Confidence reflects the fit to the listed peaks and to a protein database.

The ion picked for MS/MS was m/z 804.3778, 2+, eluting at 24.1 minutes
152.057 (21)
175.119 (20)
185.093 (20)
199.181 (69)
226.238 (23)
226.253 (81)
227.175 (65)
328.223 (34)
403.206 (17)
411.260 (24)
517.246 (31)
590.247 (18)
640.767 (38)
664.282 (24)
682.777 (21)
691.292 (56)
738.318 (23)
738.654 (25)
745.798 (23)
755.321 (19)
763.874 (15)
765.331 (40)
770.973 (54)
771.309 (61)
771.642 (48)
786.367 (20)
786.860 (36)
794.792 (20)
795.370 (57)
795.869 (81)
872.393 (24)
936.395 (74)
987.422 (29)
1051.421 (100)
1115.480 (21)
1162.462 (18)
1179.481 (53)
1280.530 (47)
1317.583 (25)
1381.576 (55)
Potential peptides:
1) LLTTQDGNTM[Oxidation]NNNR, secure
Modified residues: oxidation on M10; Theoretical neutral mass: 1606.7369 Da; Error: +2.6 ppm; Share of listed intensity explained: 68%; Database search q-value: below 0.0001; Precursor neutral mass: 1606.741 Da; Order taken from the database: G7-N8
Peak annotations: 175.12: y1, 199.18: a2, 227.18: b2, 328.22: b3, 403.21: y3, 411.26: b4-H2O, 517.25: y4, 590.25: y10++, 640.77: y11++, 664.28: y5, 682.78: y12-NH3++, 691.29: y12++, 765.33: y6, 795.37: prec-H2O++, 795.87: prec-NH3++, 872.39: y8-CH4SO, 936.40: y8, 987.42: y9-CH4SO, 1051.42: y9, 1115.48: y10-CH4SO, 1162.46: y10-NH3, 1179.48: y10, 1280.53: y11, 1317.58: y12-CH4SO, 1381.58: y12

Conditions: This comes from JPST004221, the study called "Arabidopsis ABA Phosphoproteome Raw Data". Biological source: Arabidopsis thaliana. Phosphopeptides enriched by HAMMOC (hydroxy acid-modified metal oxide chromatography); label-free quantification by data-dependent acquisition on a Q Exactive. Enzyme used for proteolysis: trypsin. Fragment spectra were generated by HCD and measured on Q Exactive.